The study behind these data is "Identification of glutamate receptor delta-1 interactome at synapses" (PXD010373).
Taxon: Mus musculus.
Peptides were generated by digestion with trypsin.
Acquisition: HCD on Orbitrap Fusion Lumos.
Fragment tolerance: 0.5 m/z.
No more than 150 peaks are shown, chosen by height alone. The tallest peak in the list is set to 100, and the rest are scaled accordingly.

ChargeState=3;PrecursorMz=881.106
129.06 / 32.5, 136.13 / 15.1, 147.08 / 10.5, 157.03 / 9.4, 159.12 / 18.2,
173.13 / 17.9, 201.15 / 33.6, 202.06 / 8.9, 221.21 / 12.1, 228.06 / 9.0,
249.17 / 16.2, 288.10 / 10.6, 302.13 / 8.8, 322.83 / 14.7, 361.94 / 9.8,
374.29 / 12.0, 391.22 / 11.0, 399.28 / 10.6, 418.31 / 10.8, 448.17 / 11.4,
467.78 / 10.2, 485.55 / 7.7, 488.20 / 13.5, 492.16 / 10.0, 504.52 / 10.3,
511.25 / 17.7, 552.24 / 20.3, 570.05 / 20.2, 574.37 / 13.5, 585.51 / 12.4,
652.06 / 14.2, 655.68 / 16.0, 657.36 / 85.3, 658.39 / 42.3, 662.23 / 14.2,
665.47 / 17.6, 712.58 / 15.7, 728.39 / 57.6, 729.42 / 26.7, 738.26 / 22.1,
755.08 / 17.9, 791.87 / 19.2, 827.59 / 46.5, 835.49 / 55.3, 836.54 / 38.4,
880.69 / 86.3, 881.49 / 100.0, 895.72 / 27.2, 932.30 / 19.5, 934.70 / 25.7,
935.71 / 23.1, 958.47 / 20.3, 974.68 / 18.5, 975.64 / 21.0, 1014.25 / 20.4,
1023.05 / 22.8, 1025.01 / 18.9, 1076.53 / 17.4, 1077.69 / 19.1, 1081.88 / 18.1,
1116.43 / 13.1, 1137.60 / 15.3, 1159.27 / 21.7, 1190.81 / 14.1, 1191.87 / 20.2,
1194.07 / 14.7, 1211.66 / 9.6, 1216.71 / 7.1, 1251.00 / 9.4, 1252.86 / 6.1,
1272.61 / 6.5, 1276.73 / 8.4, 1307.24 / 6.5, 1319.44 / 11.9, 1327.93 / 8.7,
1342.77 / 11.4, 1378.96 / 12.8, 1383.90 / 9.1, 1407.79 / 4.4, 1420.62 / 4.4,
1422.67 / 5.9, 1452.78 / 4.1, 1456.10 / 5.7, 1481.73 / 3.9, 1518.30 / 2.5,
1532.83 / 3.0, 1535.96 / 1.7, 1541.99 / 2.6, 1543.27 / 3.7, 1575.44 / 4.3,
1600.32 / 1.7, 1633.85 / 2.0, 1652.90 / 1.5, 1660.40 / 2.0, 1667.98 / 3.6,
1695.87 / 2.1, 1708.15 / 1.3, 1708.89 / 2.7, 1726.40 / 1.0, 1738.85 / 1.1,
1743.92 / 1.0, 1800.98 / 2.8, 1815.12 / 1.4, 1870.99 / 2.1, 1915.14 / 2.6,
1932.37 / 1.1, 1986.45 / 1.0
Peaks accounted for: 147.08 is y1, 374.29 is y3, 657.36 is y6, 728.39 is y7, 827.59 is y8, 974.68 is y9, 1252.86 is y24^2, 552.24 is b5, 665.47 is b6, 361.94 is b7^2, 835.49 is b8, 418.31 is b8^2, 934.70 is b9, 467.78 is b9^2, 511.25 is b10^2, 662.23 is b13^2, 1667.98 is b16, 1191.87 is b23^2, 129.06 is y1-H2O, 658.39 is y6+i, 729.42 is y7+i, 836.54 is b8+i
Suggested sequence: HSVEVLGIVSDDAETDFVAPGENLK
Conf.: 0.99
Runners-up: n/a
Modified residues: none | Explained intensity: 35% | Cleavages seen: 15 of 24 | Protein match: Eukaryotic peptide chain release factor GTP-binding subunit ERF3B (Gspt2, Q149F3) | Organism: Mus musculus | Order not fixed by the main ion series: S2-V5, D11-A13, E14-D16, P20-E22